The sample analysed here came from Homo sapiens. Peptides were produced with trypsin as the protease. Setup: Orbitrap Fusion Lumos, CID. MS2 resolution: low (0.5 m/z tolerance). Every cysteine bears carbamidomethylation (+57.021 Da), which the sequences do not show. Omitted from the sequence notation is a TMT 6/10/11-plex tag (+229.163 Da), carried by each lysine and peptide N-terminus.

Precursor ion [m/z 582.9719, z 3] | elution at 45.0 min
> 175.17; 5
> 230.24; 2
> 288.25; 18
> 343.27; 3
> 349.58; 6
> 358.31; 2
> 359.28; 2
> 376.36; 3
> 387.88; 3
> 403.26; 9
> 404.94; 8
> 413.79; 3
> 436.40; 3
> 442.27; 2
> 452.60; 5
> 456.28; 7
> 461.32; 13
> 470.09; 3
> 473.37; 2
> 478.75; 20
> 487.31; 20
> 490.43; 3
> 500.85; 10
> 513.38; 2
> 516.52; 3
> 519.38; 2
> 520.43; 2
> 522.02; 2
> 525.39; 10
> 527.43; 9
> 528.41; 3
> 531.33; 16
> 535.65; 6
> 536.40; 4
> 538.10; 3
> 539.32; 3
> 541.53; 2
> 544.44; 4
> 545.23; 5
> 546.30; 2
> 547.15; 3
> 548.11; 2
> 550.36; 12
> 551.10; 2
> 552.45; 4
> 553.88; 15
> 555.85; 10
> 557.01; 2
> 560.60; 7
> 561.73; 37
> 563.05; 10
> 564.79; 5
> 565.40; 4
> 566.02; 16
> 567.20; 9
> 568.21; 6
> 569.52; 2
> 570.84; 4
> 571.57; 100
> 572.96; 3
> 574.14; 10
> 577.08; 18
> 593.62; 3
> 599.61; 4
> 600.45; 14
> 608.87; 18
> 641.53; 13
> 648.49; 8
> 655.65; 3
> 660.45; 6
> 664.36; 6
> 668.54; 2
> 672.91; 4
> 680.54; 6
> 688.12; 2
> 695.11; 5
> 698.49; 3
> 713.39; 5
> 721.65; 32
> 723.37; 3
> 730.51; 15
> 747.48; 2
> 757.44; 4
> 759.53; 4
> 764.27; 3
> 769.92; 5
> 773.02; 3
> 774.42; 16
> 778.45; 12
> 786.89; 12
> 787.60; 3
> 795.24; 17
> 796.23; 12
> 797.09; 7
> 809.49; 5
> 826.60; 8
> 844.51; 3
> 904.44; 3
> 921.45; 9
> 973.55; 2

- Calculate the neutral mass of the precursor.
  1745.894 Da [(m/z − 1.00728) × 3].

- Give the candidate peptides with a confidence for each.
  ILANGQM[Oxidation]NEQDIR - 99%

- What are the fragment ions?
  y(1) (175.17), y(2) (288.25), b(1) (343.27), y(3) (403.26), b(2) (456.28), y(7)(2+) (461.32), b(7)(2+) (487.31), y(8)(2+) (525.39), b(3) (527.43), b(3) 13C (528.41), y(4) (531.33), y(9)(2+) (553.88), prec-H2O(3+) (577.08), b(9)(2+) (608.87), b(4) (641.53), y(5) (660.45), b(5) (698.49), b(11)-H2O(2+) (721.65), b(11)(2+) (730.51), y(6) (774.42), b(12)(2+) (786.89), b(6) (826.60), y(7) (921.45), b(7) (973.55)

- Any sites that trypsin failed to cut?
  Missed sites: 0.

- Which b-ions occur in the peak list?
  b1, b2, b3, b4, b5, b6, b7, b9, b11 and b12.